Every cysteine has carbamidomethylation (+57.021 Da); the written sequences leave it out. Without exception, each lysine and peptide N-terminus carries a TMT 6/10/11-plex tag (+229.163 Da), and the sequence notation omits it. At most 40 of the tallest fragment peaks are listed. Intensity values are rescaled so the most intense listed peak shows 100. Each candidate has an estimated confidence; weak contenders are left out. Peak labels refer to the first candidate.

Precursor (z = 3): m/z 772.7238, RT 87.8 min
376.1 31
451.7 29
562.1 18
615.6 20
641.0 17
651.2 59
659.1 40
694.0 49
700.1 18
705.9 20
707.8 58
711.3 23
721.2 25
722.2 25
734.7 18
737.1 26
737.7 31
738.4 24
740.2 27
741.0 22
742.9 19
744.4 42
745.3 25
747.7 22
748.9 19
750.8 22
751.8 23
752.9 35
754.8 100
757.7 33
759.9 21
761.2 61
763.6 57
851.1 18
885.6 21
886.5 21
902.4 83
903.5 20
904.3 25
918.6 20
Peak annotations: 376.1 -> y1 | 902.4 -> y6 | 659.1 -> y10^2 | 885.6 -> b5 | 651.2 -> b9^2 | 707.8 -> b10^2 | 903.5 -> y6 M+1
Possible identities:
- EEIFHDDDAIPGWEGK: 99%
Theoretical neutral mass: 2315.1476 Da
Mass error: +0.9 ppm
Intensity explained: 25%
Backbone bonds with an ion: 5 of 15
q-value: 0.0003
From protein: Dixin (DIXDC1, Q155Q3)
Location: 656-671
Organism: Homo sapiens
Order not fixed by the main ion series: E1-H5, D7-A9, P11-G15

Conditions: Taxon: Homo sapiens. Recorded for this sample: material: cells (streptavidin-enriched proximity-labeled proteins); genotype: doxycycline-inducible AT1R-APEX overexpression; extract: biotin-streptavidin enrichment; method: TMT multiplexed labeling, Orbitrap. Protease used: trypsin. Acquired with CID fragmentation. The fragment scans are low resolution (about ±0.5 m/z).